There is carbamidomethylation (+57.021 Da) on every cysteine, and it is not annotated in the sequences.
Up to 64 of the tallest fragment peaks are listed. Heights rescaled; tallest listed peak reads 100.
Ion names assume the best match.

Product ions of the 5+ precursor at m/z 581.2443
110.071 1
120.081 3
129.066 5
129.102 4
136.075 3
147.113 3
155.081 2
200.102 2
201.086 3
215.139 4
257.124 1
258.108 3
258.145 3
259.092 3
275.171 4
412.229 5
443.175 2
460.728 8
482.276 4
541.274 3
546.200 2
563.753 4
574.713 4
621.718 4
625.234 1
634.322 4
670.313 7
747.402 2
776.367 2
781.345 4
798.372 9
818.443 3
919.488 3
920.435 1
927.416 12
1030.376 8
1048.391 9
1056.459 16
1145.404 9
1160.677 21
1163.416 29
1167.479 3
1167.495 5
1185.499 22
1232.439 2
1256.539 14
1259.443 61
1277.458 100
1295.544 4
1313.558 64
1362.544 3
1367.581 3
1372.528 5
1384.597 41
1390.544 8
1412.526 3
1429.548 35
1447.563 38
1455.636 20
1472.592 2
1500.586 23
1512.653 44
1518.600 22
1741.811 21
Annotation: 147.113: y(1) +K, 275.171: y(2) +Q, 412.229: y(3) +H, 541.274: y(4) +E, 670.313: y(5) +E, 798.372: y(6) +Q, 927.416: y(7) +E, 1056.459: y(8) +E, 1185.499: y(9) +E, 1256.539: y(10) +A, 1313.558: y(11) +G, 1384.597: y(12) +A, 1455.636: y(13) +A, 1512.653: y(14) +G, 1048.391: b(10), 1163.416: b(11) +D, 1277.458: b(12) +N, 1390.544: b(13) +L, 1447.563: b(14) +G, 1518.600: b(15) +A, 129.102: y(1)-H2O, 258.145: y(2)-NH3, 781.345: y(6)-NH3, 1167.495: y(9)-H2O, 1295.544: y(11)-H2O, 1367.581: y(12)-NH3, 1030.376: b(10)-H2O, 1145.404: b(11)-H2O, 1259.443: b(12)-H2O, 1372.528: b(13)-H2O, 1429.548: b(14)-H2O, 1500.586: b(15)-H2O, 1362.544: a(13), 129.066: internal-GA, 155.081: internal-GP, 200.102: internal-GAA, 201.086: internal-AE, 257.124: internal-GAAG, 258.108: internal-EQ, 259.092: internal-EE, 110.071: immonium H
Peptide: EGPGPEDTVQDNLGAAGAEEEQEEHQK plus a calcium ion in place of two protons (+37.947 Da), site not determined
ID confidence: 0.90
Protein match: Lymphocyte-specific protein 1 (LSP1, P33241)
Location: 143-169
Organism: Homo sapiens

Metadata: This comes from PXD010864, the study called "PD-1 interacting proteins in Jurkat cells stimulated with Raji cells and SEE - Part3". The sample was taken from Homo sapiens. Recorded for this sample: strain: Jurkat T cells with Raji B cells; material: cell lysate; extract: Strep-Tactin affinity purification of PD-1 complexes. Proteolysis: trypsin. Acquisition instrument: Orbitrap Fusion Lumos. The software merged each recognised isotope cluster into one peak at charge 1.